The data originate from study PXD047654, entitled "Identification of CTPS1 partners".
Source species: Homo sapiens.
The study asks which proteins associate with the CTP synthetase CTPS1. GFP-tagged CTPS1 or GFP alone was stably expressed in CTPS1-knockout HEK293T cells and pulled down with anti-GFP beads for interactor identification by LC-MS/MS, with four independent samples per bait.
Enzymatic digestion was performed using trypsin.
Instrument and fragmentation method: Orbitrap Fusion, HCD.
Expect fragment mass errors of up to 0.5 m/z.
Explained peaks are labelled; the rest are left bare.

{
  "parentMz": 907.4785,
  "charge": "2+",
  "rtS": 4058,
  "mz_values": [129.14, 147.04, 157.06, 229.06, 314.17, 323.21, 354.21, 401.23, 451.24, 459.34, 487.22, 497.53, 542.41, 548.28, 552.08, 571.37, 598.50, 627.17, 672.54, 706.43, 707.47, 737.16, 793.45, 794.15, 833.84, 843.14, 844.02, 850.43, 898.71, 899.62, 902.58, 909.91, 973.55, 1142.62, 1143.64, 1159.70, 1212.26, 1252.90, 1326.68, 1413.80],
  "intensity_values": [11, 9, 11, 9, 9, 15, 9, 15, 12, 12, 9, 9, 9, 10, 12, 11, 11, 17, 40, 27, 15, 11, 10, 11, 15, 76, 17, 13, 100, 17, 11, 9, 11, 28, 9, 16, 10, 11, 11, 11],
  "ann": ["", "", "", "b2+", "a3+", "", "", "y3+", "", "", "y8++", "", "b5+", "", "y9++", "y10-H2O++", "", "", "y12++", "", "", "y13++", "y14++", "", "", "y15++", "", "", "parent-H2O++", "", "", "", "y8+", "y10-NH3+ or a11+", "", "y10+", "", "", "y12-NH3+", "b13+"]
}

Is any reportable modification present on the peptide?
No modification to report.

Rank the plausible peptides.
EVLEALGEVMVSRPRE [99%]